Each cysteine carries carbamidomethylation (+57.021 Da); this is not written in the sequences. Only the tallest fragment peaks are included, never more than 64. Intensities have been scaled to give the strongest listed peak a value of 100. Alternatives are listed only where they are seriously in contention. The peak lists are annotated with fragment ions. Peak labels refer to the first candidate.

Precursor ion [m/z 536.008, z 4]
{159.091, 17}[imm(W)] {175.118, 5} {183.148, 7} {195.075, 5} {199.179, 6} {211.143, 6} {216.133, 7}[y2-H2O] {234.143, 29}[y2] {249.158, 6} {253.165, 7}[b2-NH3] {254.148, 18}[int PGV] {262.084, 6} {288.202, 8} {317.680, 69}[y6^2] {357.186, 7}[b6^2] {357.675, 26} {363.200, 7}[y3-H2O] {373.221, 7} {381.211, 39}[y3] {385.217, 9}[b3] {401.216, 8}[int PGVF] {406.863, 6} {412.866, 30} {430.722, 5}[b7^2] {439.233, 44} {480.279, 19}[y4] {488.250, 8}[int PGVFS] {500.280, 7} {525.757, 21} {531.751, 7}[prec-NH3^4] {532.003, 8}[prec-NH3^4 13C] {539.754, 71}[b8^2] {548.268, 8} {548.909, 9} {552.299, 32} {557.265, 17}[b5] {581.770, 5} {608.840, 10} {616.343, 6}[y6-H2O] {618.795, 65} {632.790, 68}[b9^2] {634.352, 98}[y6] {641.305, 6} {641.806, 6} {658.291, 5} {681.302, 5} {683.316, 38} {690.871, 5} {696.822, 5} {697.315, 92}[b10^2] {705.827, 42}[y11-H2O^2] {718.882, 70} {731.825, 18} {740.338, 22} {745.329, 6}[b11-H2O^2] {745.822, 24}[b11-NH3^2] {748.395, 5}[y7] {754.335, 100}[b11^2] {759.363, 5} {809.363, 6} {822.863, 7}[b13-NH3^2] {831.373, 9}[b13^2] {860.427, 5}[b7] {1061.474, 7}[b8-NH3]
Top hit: LRDGDRFW(diox)WENPGVFSK
Chance of being right: 90%
Formula: C98H137N27O28 | Share of listed intensity explained: 62% | Cleavages seen: 11 of 16 | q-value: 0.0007 | Protein: Myeloperoxidase (Mpo, P11247) | Species: Mus musculus | Order taken from the database: L1-D3, G4-D5, P12-G13, S16-K17

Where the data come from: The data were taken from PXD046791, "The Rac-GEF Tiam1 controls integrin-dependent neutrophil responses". The specimen is from Mus musculus. The study asks how the Rac-GEF Tiam1 controls neutrophil adhesion, migration and effector responses. Proteins binding nucleotide-free GST-Rac1-G15A were pulled down from fMLP-stimulated wild type and Tiam1 knockout mouse neutrophils and identified by mass spectrometry. The proteins underwent trypsin digestion. Instrument: Orbitrap Fusion Lumos; fragmentation: HCD.